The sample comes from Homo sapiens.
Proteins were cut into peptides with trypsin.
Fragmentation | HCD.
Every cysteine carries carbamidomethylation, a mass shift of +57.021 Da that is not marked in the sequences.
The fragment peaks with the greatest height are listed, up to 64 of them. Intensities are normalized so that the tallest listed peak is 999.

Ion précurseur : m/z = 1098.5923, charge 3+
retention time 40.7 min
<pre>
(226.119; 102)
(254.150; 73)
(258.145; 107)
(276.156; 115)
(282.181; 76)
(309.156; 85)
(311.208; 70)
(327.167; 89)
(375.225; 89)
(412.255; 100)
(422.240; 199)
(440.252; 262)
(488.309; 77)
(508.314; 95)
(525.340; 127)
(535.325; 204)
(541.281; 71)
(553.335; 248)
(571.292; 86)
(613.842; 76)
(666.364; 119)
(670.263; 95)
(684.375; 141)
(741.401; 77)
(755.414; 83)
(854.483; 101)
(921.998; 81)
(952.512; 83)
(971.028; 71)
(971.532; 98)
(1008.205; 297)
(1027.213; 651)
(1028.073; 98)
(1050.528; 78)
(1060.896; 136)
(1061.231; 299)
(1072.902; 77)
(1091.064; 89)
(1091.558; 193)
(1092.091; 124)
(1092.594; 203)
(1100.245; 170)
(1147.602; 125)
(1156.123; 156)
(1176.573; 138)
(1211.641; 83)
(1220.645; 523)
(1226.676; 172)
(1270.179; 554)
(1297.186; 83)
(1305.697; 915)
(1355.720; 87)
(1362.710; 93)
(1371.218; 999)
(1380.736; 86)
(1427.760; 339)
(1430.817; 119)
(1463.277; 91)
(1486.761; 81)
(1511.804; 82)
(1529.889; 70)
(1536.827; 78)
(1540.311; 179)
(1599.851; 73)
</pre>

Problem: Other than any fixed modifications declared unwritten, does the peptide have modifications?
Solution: The answer is no.

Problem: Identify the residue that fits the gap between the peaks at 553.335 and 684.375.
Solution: gap=131.040; residue=methionine (M); residue mass=131.040

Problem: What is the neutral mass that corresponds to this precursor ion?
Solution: Subtract 1.00728 from the m/z and multiply the result by 3: 3292.755 Da.

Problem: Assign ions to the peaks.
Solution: 276.156: y2; 375.225: y3; 488.309: y4; 1226.676: y10; 613.842: y10++; 1355.720: y11; 1486.761: y12; 1599.851: y13; 971.028: y16++; 1092.091: y18++; 1156.123: y19++; 1220.645: y20++; 1270.179: y21++; 1305.697: y22++; 1371.218: y23++; 1427.760: y24++; 1463.277: y25++; 1511.804: y26++; 1008.205: y26+++; 1540.311: y27++; 1027.213: y27+++; 1060.896: y28+++; 440.252: b5; 553.335: b6; 684.375: b7; 755.414: b8; 854.483: b9; 1147.602: b21++; 258.145: y2-H2O; 1211.641: y20-H2O++; 1297.186: y22-NH3++; 1362.710: y23-NH3++; 254.150: b3-H2O; 422.240: b5-H2O; 535.325: b6-H2O; 666.364: b7-H2O; 412.255: a5; 525.340: a6; 1092.594: precursor-H2O+++; 226.119: int GPA; 282.181: int PAL; 327.167: int TGPA; 971.532: y16++ isotope; 1061.231: y28+++ isotope

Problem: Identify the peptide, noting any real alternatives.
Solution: LTGPALMAVEQELVNKLMEPERLNEIVEK
Certainty: 0.99